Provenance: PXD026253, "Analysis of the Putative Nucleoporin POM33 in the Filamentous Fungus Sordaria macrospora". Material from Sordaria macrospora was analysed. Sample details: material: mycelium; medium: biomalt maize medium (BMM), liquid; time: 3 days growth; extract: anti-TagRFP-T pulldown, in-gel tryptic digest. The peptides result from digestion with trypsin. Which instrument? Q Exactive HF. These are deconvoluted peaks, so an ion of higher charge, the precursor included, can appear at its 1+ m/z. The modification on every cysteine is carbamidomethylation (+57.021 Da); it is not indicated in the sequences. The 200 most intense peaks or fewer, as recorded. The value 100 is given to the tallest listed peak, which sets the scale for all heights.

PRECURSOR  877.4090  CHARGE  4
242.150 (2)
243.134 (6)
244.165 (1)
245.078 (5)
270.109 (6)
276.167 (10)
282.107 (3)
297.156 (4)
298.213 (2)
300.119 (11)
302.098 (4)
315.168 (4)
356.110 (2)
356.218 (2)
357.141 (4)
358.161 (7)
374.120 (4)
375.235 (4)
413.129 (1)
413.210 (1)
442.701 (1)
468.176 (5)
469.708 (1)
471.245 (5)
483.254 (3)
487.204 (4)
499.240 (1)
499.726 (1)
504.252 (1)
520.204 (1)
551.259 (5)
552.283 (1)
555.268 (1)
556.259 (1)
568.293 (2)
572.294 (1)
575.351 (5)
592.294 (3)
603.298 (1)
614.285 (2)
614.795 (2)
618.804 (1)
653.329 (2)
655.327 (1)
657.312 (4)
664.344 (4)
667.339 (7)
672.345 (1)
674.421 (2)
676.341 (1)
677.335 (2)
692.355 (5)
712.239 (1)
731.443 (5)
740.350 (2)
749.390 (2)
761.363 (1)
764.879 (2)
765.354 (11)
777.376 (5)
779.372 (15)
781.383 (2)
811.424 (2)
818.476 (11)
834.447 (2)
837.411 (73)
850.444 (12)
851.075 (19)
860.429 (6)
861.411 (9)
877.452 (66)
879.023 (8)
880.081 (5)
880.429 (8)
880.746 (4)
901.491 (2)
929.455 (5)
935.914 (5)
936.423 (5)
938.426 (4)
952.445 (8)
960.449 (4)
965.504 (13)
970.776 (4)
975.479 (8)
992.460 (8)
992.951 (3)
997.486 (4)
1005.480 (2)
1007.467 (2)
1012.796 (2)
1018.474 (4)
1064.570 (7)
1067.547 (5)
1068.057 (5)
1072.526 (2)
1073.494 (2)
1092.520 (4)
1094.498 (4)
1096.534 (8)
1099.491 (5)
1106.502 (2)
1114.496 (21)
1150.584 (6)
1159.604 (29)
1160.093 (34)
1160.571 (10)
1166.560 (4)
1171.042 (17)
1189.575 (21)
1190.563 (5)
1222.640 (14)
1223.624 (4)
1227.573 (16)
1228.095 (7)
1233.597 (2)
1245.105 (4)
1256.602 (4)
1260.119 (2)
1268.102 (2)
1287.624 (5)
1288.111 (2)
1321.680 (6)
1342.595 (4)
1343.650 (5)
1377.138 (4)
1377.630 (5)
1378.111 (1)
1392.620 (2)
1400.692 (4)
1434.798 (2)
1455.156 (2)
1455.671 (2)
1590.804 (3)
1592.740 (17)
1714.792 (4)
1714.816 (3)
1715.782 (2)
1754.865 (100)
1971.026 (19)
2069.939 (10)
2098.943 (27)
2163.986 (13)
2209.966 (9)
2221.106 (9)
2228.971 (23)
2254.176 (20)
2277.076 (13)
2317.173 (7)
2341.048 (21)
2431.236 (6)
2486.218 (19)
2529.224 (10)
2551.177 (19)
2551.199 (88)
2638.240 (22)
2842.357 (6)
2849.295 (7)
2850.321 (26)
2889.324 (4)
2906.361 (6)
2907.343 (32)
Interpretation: ILEDEGPDSPLLEDLYDHIDKM(ox)DPSTFETR
Confidence: secure, 99%
Molecular formula: C152H232N36O57S
Theoretical neutral mass: 3505.6083 Da
Bond coverage: 21 of 29
Neutral mass: 3505.607 Da
Order not fixed by the main ion series: I1-E3, P10-L11, Y16-D17, H18-I19, K21-M22, F27-E28, T29-R30
Fragment assignments:
m/z 276.17: y(2) +TR
m/z 552.28: y(4) +FE
m/z 653.33: y(5) +T
m/z 740.35: y(6) +S
m/z 837.41: y(7) +P
m/z 952.45: y(8) +D
m/z 1227.57: y(10) +KM(ox)
m/z 614.29: y(10) 2+
m/z 1342.60: y(11) +D
m/z 1592.74: y(13) +HI
m/z 935.91: y(15) 2+ +YD
m/z 992.46: y(16) 2+ +L
m/z 2098.94: y(17) +D
m/z 1114.50: y(18) 2+ +E
m/z 2341.05: y(19) +L
m/z 1171.04: y(19) 2+
m/z 2551.20: y(21) +PL
m/z 851.08: y(21) 3+
m/z 2638.24: y(22) +S
m/z 880.08: y(22) 3+
m/z 1377.14: y(23) 2+ +D
m/z 2850.32: y(24) +P
m/z 2907.34: y(25) +G
m/z 1012.80: y(26) 3+ +E
m/z 356.22: b(3) +ILE
m/z 471.25: b(4) +D
m/z 657.31: b(6) +EG
m/z 1166.56: b(11)
m/z 2163.99: y(18)-CH4SO
m/z 2209.97: y(18)-H2O
m/z 2277.08: y(19)-CH4SO
m/z 2889.32: y(25)-H2O
m/z 861.41: prec-CH4SO 4+
m/z 243.13: LE internal
m/z 245.08: ED internal
m/z 270.11: GPD internal
m/z 282.11: PDS-H2O internal
m/z 300.12: PDS internal
m/z 302.10: DEG internal
m/z 356.11: EDE-H2O internal
m/z 357.14: GPDS internal
m/z 358.16: LED internal
m/z 374.12: EDE internal
m/z 487.20: LEDE internal
m/z 504.25: IDKM(ox) internal
m/z 936.42: y(15) 2+ isotope
m/z 1377.63: y(23) 2+ isotope